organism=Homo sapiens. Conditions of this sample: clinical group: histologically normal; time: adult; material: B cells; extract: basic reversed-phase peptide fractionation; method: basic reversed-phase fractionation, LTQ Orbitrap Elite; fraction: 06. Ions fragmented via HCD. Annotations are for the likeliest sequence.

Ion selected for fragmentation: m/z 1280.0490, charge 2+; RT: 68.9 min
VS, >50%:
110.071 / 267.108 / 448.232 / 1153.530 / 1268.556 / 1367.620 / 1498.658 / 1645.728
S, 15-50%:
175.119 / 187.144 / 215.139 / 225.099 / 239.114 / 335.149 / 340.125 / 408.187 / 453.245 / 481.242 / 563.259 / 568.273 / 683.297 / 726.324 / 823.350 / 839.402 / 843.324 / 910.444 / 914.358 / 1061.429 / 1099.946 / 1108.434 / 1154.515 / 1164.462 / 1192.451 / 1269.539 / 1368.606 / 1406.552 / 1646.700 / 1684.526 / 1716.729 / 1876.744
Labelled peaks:
175.119	y1 +R
335.149	y2 +C(cam)
448.232	y3 +I
563.259	y4 +D
726.324	y5 +Y
839.402	y6 +I
910.444	y7 +A
1153.530	y9 +NE
1268.556	y10 +D
1367.620	y11 +V
1498.658	y12 +M
1645.728	y13 +F
215.139	b2 +TL
481.242	b4 +EH
568.273	b5 +S
683.297	b6 +D
843.324	b7 +C(cam)
914.358	b8 +A
1061.429	b9 +F
1406.552	b12 +MVD
1099.946	y18-17^2
1164.462	y19-17^2
187.144	a2
453.245	a4
225.099	internal-HS
239.114	internal-EH-28
267.108	internal-EH
340.125	internal-HSD
110.071	imm(H)
First choice: TLEHSDC(cam)AFMVDNEAIYDIC(cam)R
Assignment confidence: 99%
Mods: carbamidomethylation on C7 and carbamidomethylation on C20 | Backbone bonds with an ion: 17 of 20 | Residues whose order the peaks leave open: T1-L2, E3-H4, N13-E14